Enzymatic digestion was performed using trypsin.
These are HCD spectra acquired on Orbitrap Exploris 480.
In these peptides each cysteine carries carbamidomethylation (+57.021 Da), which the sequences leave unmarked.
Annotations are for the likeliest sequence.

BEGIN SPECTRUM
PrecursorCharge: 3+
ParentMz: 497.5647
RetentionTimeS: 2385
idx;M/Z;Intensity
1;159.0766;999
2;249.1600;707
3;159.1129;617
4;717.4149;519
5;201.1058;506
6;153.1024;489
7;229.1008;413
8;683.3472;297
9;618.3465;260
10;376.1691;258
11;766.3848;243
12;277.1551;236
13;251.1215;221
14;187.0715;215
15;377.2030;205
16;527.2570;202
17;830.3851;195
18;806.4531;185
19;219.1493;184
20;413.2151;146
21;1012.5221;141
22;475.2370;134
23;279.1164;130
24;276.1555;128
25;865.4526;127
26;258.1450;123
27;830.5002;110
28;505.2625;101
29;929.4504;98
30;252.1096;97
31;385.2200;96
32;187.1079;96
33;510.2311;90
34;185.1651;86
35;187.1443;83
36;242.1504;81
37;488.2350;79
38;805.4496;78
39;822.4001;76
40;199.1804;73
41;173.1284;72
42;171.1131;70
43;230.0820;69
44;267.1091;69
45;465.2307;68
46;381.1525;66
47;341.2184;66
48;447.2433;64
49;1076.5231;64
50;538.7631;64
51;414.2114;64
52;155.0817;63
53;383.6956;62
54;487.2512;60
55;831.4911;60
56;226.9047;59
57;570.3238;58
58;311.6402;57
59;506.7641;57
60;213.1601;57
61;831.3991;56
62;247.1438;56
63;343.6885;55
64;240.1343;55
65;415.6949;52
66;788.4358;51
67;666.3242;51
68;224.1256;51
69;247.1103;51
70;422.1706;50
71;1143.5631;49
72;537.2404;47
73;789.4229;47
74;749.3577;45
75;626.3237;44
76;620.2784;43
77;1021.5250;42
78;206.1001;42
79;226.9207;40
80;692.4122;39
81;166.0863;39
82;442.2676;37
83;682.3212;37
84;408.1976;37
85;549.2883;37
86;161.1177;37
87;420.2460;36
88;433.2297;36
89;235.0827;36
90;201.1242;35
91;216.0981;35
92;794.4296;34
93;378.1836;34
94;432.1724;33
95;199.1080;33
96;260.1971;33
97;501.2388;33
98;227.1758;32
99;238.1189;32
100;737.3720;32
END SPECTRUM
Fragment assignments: 159.08: a2, 683.35: y6, 376.17: internal-PMF, 766.38: y7-CH4SO, 187.07: b2, 527.26: y4, 830.39: y7, 413.22: y3, 1012.52: y9-CH4SO, 475.24: internal-PMFV, 276.16: y2, 865.45: y8-CH4SO, 258.15: y2-H2O, 929.45: y8, 510.23: y4-NH3, 465.23: y8++, 381.15: internal-NHE, 1076.52: y9, 538.76: y9++, 383.70: y7-CH4SO++, 506.76: y9-CH4SO++, 415.69: y7++, 666.32: y6-NH3, 1143.56: y10-CH4SO, 626.32: y5, 408.20: internal-GVNH, 433.23: y8-CH4SO++, 378.18: internal-MFV
Likeliest peptide: DAPMFVM[Oxidation]GVNHEK 0.99
Mods: oxidation on M7; Formula: C64H99N17O20S2; Theoretical neutral mass: 1489.6694 Da; Matched intensity: 34%; Cleavages seen: 9 of 12; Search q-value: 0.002; Observed mass: 1489.672 Da; Specificity: one end was not made by the enzyme; Order not shown by the fragments: D1-A2, P3-M4, E12-K13